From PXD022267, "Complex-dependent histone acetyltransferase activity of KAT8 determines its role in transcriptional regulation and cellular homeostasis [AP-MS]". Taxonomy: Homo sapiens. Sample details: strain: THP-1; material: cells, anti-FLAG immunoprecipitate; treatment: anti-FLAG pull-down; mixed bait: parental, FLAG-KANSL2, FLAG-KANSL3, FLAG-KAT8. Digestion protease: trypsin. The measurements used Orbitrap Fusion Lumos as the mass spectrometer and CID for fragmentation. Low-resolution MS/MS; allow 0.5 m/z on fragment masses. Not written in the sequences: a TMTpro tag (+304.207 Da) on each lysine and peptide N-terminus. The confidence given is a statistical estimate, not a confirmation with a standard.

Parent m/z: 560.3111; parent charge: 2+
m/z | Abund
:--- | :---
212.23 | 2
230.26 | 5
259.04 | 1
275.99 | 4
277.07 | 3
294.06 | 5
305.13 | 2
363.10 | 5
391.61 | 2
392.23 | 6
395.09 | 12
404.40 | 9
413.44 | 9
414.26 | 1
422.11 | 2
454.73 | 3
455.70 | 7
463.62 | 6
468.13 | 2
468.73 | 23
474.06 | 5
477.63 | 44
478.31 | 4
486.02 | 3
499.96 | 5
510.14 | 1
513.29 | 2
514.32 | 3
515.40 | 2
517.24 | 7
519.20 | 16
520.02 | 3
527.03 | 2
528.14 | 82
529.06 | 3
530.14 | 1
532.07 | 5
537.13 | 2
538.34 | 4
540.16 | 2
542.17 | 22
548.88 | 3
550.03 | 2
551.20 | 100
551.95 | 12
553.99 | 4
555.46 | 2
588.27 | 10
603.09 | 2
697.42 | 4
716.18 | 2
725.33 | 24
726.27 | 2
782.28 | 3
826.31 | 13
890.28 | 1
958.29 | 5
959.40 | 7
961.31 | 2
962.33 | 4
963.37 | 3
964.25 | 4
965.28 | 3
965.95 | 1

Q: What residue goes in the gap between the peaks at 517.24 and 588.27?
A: Gap 71.03: alanine (A), residue mass 71.04.

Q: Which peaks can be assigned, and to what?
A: 294.06 is y2 | 395.09 is y3 | 532.07 is y4 | 716.18 is y6 | 517.24 is b2 | 588.27 is b3 | 725.33 is b4 | 826.31 is b5 | 477.63 is b6++ | 275.99 is y2-H2O | 468.73 is b6-H2O++ | 551.20 is parent-H2O++ | 551.95 is parent-NH3++ | 726.27 is b4 13C

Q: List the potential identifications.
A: {"VIAHTQM(ox)": 0.99}